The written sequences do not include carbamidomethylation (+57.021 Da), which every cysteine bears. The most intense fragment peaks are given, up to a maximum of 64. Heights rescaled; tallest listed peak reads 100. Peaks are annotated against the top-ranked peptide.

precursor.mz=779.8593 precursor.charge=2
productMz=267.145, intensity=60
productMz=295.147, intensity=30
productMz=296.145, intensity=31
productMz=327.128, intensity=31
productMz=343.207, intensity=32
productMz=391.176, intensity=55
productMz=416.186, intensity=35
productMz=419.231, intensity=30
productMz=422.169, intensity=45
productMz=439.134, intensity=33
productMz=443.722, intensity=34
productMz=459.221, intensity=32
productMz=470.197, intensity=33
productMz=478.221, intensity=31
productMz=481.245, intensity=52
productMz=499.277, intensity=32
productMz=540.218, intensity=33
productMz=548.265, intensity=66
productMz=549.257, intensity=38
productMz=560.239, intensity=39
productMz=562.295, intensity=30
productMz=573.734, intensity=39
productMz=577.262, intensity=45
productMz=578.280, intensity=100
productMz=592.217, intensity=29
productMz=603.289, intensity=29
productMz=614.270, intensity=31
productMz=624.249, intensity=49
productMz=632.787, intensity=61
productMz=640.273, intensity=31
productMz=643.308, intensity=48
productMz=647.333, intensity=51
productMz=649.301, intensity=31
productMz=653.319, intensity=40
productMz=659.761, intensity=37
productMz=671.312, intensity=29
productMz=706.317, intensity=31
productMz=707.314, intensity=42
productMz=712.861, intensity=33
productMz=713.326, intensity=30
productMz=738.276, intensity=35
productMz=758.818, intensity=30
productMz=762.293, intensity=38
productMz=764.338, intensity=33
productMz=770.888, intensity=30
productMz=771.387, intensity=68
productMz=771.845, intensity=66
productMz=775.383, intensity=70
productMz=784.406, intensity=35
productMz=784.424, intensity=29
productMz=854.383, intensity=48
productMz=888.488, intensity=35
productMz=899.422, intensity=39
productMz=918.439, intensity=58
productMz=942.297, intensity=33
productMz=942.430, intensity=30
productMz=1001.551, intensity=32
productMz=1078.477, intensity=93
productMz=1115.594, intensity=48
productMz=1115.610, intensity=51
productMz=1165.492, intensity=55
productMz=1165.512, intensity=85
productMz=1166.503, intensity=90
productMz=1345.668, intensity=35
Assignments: [(391.176, "y3 +DEK"), (918.439, "y8"), (1078.477, "y9 +C"), (1165.512, "y10 +S"), (632.787, "y11 2+ +V"), (706.317, "y12 2+ +F"), (295.147, "b2 +FF"), (481.245, "b4 +VS"), (854.383, "b7 +CNV"), (738.276, "b6-NH3"), (267.145, "a2")]
Best hit: FFVSCNVQSVDEK
P(correct): 99%
Calculated monoisotopic mass: 1557.7133 Da
Intensity explained: 22%
Bond coverage: 7 of 12
Observed mass: 1557.704 Da
Order not fixed by the main ion series: N6-V7, Q8-V10, D11-K13
Likely interfering peptide: VNTENLLQVENTGK/2 at m/z 779.90, with y5 548.265, y6 647.333, y9 1001.551, y10 1115.594

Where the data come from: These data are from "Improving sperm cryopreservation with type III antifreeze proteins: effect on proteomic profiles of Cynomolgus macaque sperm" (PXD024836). The proteins were cleaved with trypsin. The mass spectrometer was timsTOF Pro.